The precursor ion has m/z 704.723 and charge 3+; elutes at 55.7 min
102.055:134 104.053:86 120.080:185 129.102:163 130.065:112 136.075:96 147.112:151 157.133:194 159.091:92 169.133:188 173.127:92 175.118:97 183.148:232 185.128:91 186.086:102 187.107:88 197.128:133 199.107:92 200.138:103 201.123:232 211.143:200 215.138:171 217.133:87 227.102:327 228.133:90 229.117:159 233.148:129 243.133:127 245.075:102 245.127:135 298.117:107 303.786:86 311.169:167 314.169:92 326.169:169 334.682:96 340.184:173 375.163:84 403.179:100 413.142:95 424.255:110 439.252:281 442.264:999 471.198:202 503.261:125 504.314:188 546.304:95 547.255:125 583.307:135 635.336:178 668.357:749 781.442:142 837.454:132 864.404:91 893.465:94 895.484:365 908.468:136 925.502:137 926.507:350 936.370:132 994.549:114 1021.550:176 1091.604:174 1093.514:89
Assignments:
147.112  y1 +K
442.264  y4 +PPT
668.357  y6 +PE
334.682  y6²⁺
781.442  y7 +L
895.484  y8 +N
994.549  y9 +V
1091.604  y10 +P
546.304  y10²⁺
837.454  y15²⁺
211.143  b2 +LP
340.184  b3 +E
439.252  b4 +V
908.468  b8
1021.550  b9 +L
129.102  y1-H2O
424.255  y4-H2O
326.169  y6-NH3²⁺
183.148  a2
169.133  internal VP-CO
197.128  internal VP
199.107  internal PT
200.138  internal NL-CO
201.123  internal EV-CO
227.102  internal PE
228.133  internal NL
229.117  internal EV
245.075  internal ED
311.169  internal PVN
583.307  internal PKEDL
102.055  immonium E
Best hit: LPEVPKEDLPVNLPEPPTK
ID confidence: near certain, 99%
Competing matches: n/a
Source protein: Charged multivesicular body protein 6-A-like (LOC116296289, A0A6P8HXS1)
Neutral mass: 2111.147 Da

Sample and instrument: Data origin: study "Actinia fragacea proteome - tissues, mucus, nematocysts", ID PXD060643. The origin of the sample is Actinia fragacea. The sample: extract: SDT buffer protein extract, trypsin digest. Proteins were cut into peptides with trypsin. Acquired on Q Exactive HF with HCD.